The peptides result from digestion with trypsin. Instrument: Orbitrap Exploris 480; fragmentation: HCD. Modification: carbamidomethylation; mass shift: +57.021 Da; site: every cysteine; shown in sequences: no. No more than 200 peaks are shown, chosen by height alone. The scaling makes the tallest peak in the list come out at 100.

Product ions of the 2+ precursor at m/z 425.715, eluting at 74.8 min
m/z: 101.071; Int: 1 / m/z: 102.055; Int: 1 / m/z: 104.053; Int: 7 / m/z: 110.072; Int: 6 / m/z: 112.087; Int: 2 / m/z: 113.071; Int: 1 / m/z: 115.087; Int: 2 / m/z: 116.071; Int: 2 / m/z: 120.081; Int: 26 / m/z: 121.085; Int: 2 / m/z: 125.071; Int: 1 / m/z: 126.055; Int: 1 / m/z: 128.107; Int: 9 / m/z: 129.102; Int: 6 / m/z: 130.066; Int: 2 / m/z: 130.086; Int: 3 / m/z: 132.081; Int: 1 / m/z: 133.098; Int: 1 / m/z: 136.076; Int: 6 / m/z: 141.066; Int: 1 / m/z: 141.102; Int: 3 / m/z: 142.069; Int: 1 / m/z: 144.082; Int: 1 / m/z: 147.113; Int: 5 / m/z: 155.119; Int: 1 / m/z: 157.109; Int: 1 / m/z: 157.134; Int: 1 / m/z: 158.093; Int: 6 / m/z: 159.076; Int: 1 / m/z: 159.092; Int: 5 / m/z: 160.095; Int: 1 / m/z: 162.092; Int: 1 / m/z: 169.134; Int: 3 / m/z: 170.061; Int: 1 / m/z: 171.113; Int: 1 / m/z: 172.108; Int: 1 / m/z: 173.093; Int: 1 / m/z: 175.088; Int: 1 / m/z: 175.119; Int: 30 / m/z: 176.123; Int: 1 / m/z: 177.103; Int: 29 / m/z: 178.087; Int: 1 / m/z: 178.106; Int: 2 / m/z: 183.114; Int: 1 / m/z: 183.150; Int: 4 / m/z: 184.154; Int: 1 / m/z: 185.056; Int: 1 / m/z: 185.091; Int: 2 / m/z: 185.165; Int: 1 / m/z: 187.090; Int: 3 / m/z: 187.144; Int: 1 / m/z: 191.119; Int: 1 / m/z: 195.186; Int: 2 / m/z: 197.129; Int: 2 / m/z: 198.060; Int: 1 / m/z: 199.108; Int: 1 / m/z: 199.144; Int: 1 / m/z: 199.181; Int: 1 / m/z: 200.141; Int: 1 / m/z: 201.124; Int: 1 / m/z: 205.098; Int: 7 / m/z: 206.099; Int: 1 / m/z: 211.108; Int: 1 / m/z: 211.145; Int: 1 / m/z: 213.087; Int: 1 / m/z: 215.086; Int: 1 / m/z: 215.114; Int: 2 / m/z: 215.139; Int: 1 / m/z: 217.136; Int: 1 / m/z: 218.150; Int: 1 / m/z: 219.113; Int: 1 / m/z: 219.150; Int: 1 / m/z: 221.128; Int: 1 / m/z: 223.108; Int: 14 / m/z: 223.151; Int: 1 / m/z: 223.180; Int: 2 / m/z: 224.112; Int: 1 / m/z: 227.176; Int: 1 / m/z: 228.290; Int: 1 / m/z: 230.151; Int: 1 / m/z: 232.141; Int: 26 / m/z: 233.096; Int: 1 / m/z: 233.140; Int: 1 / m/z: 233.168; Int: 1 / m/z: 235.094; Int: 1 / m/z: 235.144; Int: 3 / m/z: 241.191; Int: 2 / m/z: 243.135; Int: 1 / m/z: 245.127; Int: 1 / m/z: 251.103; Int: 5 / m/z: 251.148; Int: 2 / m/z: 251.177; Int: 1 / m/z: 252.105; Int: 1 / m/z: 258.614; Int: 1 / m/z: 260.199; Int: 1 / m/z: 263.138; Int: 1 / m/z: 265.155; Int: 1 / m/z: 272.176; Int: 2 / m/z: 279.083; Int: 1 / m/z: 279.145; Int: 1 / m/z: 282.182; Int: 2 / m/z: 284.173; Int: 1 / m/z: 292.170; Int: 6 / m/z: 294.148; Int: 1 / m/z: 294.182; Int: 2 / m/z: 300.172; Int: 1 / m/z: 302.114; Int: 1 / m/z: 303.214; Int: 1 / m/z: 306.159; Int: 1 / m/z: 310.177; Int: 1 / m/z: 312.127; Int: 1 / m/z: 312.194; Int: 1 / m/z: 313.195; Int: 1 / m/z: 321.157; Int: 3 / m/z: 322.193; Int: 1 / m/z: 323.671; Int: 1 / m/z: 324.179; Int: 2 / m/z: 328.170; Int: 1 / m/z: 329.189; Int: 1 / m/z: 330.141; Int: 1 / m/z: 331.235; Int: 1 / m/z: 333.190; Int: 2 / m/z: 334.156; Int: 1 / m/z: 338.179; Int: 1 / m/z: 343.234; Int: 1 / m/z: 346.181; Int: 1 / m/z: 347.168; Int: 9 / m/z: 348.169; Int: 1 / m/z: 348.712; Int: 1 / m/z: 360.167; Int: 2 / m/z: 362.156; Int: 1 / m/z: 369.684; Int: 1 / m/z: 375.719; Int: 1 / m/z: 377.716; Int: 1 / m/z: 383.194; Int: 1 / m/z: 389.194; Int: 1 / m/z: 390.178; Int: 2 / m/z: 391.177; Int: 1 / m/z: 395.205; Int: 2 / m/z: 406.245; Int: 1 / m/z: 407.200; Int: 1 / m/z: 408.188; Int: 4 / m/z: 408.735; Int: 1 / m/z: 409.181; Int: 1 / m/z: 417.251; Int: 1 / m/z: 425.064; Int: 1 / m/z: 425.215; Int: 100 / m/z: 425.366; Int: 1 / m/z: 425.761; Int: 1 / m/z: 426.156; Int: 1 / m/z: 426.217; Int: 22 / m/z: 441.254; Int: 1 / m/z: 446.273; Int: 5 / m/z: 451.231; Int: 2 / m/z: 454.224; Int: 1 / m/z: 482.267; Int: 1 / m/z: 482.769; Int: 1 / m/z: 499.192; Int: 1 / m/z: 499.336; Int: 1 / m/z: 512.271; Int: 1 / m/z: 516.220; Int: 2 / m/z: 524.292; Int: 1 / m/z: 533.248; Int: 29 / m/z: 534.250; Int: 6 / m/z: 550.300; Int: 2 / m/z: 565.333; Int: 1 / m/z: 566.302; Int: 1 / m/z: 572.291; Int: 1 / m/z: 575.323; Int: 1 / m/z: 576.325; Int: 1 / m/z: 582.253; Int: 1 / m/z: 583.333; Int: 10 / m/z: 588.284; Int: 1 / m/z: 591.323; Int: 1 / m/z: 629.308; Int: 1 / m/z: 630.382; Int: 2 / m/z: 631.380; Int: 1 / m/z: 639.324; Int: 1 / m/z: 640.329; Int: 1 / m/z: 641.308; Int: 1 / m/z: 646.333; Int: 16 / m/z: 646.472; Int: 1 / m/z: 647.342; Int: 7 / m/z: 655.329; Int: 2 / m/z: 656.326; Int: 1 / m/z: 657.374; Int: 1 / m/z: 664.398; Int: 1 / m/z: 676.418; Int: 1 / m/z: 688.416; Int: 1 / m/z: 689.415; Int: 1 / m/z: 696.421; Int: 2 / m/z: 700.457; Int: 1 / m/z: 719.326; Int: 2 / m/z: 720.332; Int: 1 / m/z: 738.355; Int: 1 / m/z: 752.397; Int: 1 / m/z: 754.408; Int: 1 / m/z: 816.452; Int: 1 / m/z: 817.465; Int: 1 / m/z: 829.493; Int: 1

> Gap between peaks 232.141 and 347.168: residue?
The spacing comes out at 115.027. That corresponds to aspartate (D), residue mass 115.027.

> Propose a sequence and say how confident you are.
1. GFIWDGR - probable, 95%

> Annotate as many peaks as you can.
m/z 112.087: imm. R-NH3
m/z 120.081: imm. F
m/z 121.085: imm. F isotope
m/z 157.109: y1-H2O
m/z 158.093: y1-NH3
m/z 159.092: imm. W
m/z 160.095: imm. W isotope
m/z 175.119: y1
m/z 176.123: y1 isotope
m/z 177.103: a2
m/z 178.106: a2 isotope
m/z 205.098: b2
m/z 206.099: b2 isotope
m/z 215.114: y2-NH3
m/z 232.141: y2
m/z 258.614: y4-NH3++
m/z 300.172: b3-H2O
m/z 302.114: int. WD
m/z 323.671: y5++
m/z 330.141: y3-NH3
m/z 347.168: y3
m/z 348.169: y3 isotope
m/z 516.220: y4-NH3
m/z 533.248: y4
m/z 534.250: y4 isotope
m/z 629.308: y5-NH3
m/z 646.333: y5
m/z 647.342: y5 isotope

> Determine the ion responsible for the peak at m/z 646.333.
Assignment for m/z 646.333: y5, i.e. the last 5 residues (IWDGR), charge 1+.

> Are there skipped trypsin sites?
It has none.

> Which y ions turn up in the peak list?
y1, y2, y3, y4 and y5.